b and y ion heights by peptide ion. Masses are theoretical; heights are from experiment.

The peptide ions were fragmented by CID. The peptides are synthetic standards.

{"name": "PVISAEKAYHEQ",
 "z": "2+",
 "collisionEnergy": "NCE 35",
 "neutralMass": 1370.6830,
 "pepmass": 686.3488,
 "mz": [197.128, 276.119, 310.213, 397.245, 398.732, 413.178, 452.712, 468.282, 480.263, 488.230, 531.746, 548.793, 576.241, 588.288, 597.324, 613.314, 637.822, 647.278, 725.419, 775.373, 796.456, 904.416, 959.520, 975.453, 1062.485, 1096.579, 1175.569, 1225.621],
 "rel": [7, 5, 17, 9, 1, 31, 1, 7, 1, 5, 11, 21, 28, 90, 19, 100, 19, 51, 15, 39, 23, 39, 30, 30, 69, 55, 41, 13],
 "ann": ["b2", "y2", "b3", "b4", "b8^2", "y3", "y7^2", "b5", "b9^2", "y8^2", "y9^2", "b10^2", "y4", "y10^2", "b6", "b11^2", "y11^2", "y5", "b7", "y6", "b8", "y7", "b9", "y8", "y9", "b10", "y10", "b11"]}

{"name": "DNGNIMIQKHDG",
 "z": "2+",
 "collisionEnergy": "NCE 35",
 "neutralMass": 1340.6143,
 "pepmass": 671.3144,
 "mz": [230.077, 287.099, 328.125, 401.142, 414.705, 456.220, 507.755, 514.226, 528.269, 556.779, 576.285, 584.279, 613.801, 633.798, 645.266, 697.363, 758.350, 828.403, 886.409, 941.487, 1014.504, 1055.530, 1112.552],
 "rel": [1, 2, 11, 7, 2, 13, 1, 17, 4, 28, 15, 15, 100, 45, 14, 17, 6, 45, 4, 11, 2, 2, 2],
 "ann": ["b2", "b3", "y3", "b4", "y7^2", "y4", "b9^2", "b5", "y9^2", "y10^2", "b10^2", "y5", "y11^2", "b11^2", "b6", "y6", "b7", "y7", "b8", "y8", "b9", "y9", "y10"]}

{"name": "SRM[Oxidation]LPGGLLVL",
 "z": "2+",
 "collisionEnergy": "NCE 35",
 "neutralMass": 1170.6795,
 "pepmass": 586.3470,
 "mz": [231.170, 457.338, 471.266, 504.260, 520.800, 668.434, 828.440, 941.524],
 "rel": [3, 2, 20, 5, 100, 4, 3, 9],
 "ann": ["y2", "y4", "b9^2", "b4", "b10^2", "y7", "b8", "b9"]}

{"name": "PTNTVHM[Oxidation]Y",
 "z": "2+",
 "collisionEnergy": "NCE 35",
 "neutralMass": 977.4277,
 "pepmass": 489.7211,
 "mz": [182.081, 199.108, 283.126, 313.151, 325.666, 329.117, 390.671, 399.184, 414.198, 441.195, 466.175, 513.267, 565.244, 650.326, 666.292, 780.334, 797.361, 881.382],
 "rel": [9, 27, 6, 11, 27, 46, 23, 100, 15, 5, 74, 11, 19, 50, 18, 88, 6, 29],
 "ann": ["y1", "b2", "y4^2", "b3", "b6^2", "y2", "y6^2", "b7^2", "b4", "y7^2", "y3", "b5", "y4", "b6", "y5", "y6", "b7", "y7"]}

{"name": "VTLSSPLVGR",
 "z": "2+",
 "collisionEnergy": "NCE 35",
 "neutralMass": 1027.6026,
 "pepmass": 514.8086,
 "mz": [175.119, 201.123, 232.140, 271.176, 314.207, 314.692, 331.209, 358.208, 401.239, 414.751, 444.293, 465.274, 488.271, 541.346, 585.324, 628.378, 698.408, 715.410, 797.477, 828.494, 854.498, 929.541],
 "rel": [68, 40, 16, 43, 8, 3, 10, 3, 30, 41, 25, 10, 30, 92, 3, 60, 6, 79, 8, 100, 3, 6],
 "ann": ["y1", "b2", "y2", "y5^2", "b3", "y6^2", "y3", "y7^2", "b4", "y8^2", "y4", "y9^2", "b5", "y5", "b6", "y6", "b7", "y7", "b8", "y8", "b9", "y9"]}

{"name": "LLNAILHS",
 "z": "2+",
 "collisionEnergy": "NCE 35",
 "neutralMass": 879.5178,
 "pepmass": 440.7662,
 "mz": [227.175, 243.109, 327.682, 341.218, 356.193, 384.224, 388.245, 412.255, 469.277, 525.340, 540.314, 638.424, 654.357, 767.441, 775.482],
 "rel": [31, 4, 4, 7, 11, 4, 14, 11, 14, 5, 14, 3, 100, 4, 1],
 "ann": ["b2", "y2", "y6^2", "b3", "y3", "y7^2", "b7^2", "b4", "y4", "b5", "y5", "b6", "y6", "y7", "b7"]}